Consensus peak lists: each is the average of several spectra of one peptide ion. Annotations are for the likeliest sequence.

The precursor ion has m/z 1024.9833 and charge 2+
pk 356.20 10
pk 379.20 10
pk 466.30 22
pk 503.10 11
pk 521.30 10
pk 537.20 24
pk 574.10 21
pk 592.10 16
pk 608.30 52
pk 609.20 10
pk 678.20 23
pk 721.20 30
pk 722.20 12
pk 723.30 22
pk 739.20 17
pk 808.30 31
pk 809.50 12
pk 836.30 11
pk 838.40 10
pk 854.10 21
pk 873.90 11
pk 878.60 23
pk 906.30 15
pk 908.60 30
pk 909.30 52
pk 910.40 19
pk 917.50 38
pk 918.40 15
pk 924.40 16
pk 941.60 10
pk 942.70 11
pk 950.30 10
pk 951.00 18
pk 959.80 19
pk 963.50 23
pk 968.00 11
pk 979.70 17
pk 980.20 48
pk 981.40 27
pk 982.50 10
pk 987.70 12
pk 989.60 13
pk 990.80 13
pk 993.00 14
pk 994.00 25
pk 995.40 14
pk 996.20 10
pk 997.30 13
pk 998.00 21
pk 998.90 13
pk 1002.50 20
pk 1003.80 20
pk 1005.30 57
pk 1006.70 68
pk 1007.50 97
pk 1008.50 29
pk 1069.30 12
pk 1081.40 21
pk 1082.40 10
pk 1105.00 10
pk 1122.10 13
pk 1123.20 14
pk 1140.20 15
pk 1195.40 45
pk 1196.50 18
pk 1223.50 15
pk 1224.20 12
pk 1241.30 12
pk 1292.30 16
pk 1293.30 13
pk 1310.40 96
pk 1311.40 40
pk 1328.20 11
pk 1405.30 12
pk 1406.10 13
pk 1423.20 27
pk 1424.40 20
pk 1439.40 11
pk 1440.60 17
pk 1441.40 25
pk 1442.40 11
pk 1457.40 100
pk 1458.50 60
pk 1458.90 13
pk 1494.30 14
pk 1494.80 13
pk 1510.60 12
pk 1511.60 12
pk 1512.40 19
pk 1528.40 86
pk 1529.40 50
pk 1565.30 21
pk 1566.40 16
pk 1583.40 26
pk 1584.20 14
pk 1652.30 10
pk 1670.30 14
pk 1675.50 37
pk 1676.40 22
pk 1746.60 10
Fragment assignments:
503.10  b5-H2O
537.20  y5
574.10  b6-H2O
592.10  b6
608.30  y6
609.20  y6 iso1
721.20  y7
739.20  b7
808.30  y8
838.40  y16 2+
854.10  b8
873.90  y17 2+
909.30  y9
910.40  y9 iso1
917.50  y18 2+
950.30  b9-H2O
980.20  y10
1069.30  b10
1081.40  y11
1082.40  y11 iso1
1123.20  b11-NH3
1140.20  b11
1195.40  y12
1196.50  y12 iso1
1241.30  b12
1310.40  y13
1311.40  y13 iso1
1328.20  b13
1441.40  b14
1442.40  b14 iso1
1457.40  y14
1458.50  y14 iso1
1512.40  b15
1528.40  y15
1529.40  y15 iso1
1583.40  b16
1675.50  y16
1676.40  y16 iso1
1746.60  y17
Possible sequences:
#1 SQSAFAFDNTATSIAASTMK, 99%
Mods: none
Elemental formula: C87H137N23O32S
Calculated mass: 2047.9521 Da
Matched intensity: 51%
Protein's organism: Schizosaccharomyces pombe
Residues whose order the peaks leave open: S1-Q2, S17-K20

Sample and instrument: In terms of species, the sample is from Schizosaccharomyces pombe. Tandem mass spectra were obtained by CID. MS2 resolution: low (0.5 m/z tolerance).